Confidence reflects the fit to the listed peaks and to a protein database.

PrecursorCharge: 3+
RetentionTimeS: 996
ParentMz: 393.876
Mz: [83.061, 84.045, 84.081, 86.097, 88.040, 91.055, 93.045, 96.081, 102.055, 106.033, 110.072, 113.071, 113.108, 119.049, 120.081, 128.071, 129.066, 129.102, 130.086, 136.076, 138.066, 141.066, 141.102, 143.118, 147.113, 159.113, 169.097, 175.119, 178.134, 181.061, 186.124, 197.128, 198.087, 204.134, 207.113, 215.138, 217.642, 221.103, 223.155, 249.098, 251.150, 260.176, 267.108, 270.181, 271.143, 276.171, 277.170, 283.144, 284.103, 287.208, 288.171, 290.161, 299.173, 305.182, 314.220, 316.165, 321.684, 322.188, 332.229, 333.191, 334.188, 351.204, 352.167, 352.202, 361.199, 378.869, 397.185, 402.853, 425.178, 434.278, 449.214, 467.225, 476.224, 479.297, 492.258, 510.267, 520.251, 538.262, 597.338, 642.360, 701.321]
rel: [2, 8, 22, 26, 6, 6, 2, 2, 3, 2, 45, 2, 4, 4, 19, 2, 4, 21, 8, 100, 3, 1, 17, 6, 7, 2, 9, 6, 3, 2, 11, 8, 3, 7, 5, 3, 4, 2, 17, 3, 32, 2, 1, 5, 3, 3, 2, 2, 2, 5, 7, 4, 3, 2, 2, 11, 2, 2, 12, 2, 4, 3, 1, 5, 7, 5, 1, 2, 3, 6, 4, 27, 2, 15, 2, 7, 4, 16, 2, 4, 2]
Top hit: HLTDAYFK(cam)K
Match probability: 0.75
Assigned peaks: K-NH3 immonium = 84.08 | L/I immonium = 86.10 | D immonium = 88.04 | H immonium = 110.07 | F immonium = 120.08 | y1-H2O = 129.10 | y1-NH3 = 130.09 | Y immonium = 136.08 | y1 = 147.11 | internal LT-H2O = 197.13 | internal LT = 215.14 | a2 = 223.16 | b2 = 251.15 | y2-H2O = 314.22 | y4 2+ = 321.68 | y2 = 332.23 | internal FK(cam) = 333.19 | b3-H2O = 334.19 | b4-H2O = 449.21 | b4 = 467.23 | y3 = 479.30 | a5 = 510.27 | b5-H2O = 520.25 | b5 = 538.26 | y4 = 642.36 | b6 = 701.32

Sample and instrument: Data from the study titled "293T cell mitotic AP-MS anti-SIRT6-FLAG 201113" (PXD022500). Sample: Homo sapiens. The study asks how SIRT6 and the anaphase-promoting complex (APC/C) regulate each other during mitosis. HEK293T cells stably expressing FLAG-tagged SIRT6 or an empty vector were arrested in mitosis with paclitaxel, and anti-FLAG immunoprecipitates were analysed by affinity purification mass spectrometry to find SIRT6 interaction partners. Conditions of this sample: strain: HEK293T; material: cells; treatment: paclitaxel (mitotic arrest); time: mitosis; medium: DMEM with 10% fetal bovine serum; extract: anti-FLAG immunoprecipitation, in-gel digest. The enzyme used for digestion was trypsin. Run on Q Exactive HF, fragmented with HCD.